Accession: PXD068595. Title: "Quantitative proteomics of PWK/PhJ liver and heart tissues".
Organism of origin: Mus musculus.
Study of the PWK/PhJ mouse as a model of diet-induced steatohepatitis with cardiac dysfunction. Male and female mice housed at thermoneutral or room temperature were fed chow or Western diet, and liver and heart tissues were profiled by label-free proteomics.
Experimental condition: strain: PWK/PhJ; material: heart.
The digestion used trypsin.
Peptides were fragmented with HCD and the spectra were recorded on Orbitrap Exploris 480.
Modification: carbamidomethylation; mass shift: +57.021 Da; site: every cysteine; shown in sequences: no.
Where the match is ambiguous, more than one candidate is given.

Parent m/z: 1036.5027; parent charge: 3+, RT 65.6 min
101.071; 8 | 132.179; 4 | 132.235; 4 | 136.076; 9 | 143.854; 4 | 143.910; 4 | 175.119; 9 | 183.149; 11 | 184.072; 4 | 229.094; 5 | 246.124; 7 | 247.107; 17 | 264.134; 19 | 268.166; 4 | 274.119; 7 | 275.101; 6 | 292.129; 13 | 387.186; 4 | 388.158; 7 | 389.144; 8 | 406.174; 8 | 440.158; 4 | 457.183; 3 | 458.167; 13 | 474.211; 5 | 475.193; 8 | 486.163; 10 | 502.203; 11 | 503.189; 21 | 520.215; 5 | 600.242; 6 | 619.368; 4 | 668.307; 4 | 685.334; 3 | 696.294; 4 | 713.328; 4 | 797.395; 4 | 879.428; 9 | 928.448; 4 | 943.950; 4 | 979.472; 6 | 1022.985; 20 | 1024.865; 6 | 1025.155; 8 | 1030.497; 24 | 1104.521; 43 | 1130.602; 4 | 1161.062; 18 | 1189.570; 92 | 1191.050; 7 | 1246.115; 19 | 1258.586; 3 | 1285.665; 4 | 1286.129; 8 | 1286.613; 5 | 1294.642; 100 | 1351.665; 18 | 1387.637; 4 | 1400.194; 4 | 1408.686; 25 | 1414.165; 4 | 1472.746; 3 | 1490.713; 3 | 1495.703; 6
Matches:
  QYNNPIGLYSAETLREMAQMYQMSLR (0.90)
Mods: none | Formula: C134H211N37O42S3 | Source protein: LIM domain-binding protein 3 (Ldb3, Q9JKS4) | Position in protein: 191-216 | Observed mass: 3106.486 Da
Fragment ions:
- y22^2+, 1294.642
- y20^2+, 1189.570
- y18^2+, 1104.521
- y24^2+, 1408.686
- precursor-H2O^3+, 1030.497
- b4-NH3, 503.189
- y17^2+, 1022.985
- a2, 264.134
- y21^2+, 1246.115
- y19^2+, 1161.062
- y23^2+, 1351.665
- b2, 292.129
- b4-H2O, 502.203
- y1, 175.119
- y14^2+, 879.428
- Y immonium, 136.076
- b3, 406.174
- b3-NH3, 389.144
- y22-NH3^2+, 1286.129
- a1, 101.071
- b3-H2O, 388.158
- b2-H2O, 274.119
- b2-NH3, 275.101
- b5-NH3, 600.242
- y16^2+, 979.472
- b4, 520.215
- int NN, 229.094
- y15^2+, 943.950
- b6-NH3, 713.328
- y6, 797.395
- y7, 928.448
- y11, 1387.637
- int PIG, 268.166
- y10, 1258.586